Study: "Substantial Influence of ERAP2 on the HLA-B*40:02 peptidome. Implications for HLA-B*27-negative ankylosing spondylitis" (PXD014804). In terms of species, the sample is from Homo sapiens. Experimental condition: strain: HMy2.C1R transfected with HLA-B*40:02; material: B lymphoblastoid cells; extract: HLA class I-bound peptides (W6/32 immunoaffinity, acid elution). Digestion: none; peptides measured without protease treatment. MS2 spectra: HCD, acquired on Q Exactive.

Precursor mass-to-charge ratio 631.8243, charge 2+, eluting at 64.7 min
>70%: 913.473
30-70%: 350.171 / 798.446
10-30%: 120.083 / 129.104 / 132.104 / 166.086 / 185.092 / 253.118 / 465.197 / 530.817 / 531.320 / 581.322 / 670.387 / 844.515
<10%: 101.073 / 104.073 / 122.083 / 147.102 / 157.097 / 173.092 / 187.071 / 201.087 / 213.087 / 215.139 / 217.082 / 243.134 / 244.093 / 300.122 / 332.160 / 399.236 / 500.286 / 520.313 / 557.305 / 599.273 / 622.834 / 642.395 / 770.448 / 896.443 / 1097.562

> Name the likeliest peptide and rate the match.
REITGIQDPSF (almost certain)

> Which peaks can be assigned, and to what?
b8 913.473; y3 350.171; b7 798.446; b6 670.387; imm. F 120.083; internal-PS 185.092; y4 465.197; y2 253.118; y1 166.086; b5 557.305; a6 642.395; b3 399.236; internal-PS-CO 157.097; b10 1097.562; internal-QD 244.093; internal-EI 243.134; y3-H2O 332.160; a7 770.448; internal-IT 215.139; b8-NH3 896.443; b4 500.286; internal-DP 213.087

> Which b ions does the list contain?
b3, b4, b5, b6, b7, b8 and b10.

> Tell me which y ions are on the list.
y1, y2, y3 and y4.

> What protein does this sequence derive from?
Ubiquitin carboxyl-terminal hydrolase 28 (USP28, Q96RU2), residues 29 to 39.